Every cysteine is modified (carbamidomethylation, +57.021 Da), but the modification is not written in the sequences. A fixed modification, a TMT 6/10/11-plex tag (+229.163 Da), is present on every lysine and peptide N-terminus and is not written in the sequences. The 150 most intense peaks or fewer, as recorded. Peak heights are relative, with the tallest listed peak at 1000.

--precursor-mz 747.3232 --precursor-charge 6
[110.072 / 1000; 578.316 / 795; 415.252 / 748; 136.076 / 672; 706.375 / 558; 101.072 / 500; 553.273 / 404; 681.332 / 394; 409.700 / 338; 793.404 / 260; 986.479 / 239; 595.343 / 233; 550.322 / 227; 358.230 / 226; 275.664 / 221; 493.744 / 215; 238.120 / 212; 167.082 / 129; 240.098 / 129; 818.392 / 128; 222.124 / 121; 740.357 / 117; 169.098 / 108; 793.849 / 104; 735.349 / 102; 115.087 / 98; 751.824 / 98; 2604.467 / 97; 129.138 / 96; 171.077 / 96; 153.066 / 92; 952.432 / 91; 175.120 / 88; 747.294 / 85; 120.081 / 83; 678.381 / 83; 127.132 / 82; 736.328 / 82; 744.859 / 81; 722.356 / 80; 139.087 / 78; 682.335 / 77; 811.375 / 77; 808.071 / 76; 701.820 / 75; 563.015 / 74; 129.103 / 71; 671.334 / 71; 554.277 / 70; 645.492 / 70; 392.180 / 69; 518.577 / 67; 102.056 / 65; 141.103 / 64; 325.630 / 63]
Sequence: QGYQST[Phospho]S[Phospho]PALS[Phospho]PTHQNSHYRPSPPHTS[Phospho]PAHQGASYR (0.25); alternatively QGYQSTS[Phospho]PALS[Phospho]PT[Phospho]HQNSHYRPSPPHTS[Phospho]PAHQGASYR (0.15); alternatively QGYQST[Phospho]S[Phospho]PALSPT[Phospho]HQNSHYRPSPPHTS[Phospho]PAHQGASYR (0.05); alternatively QGYQST[Phospho]S[Phospho]PALS[Phospho]PTHQNSHYRPS[Phospho]PPHTSPAHQGASYR (0.05)
Measured neutral mass: 4477.896 Da
Fragment matches (best match): 101.072: Q immonium, 110.072: H immonium, 127.132: tag reporter, 129.138: tag reporter, 136.076: Y immonium, 141.103: int. PA-28, 169.098: int. PA, 175.120: y1, 358.230: b1, 409.700: y7^2, 415.252: b2, 493.744: y9^2, 550.322: a3, 553.273: y5, 554.277: y5 13C, 578.316: b3, 678.381: a4, 681.332: y6, 682.335: y6 13C, 706.375: b4, 793.404: b5, 818.392: y7, 986.479: y9

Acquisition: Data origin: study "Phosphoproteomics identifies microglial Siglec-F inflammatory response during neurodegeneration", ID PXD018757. Source species: Mus musculus. Experimental condition: method: TMT labelled, phosphopeptide enrichment, LC-MS/MS. The digesting enzyme was trypsin. Dissociation method: HCD.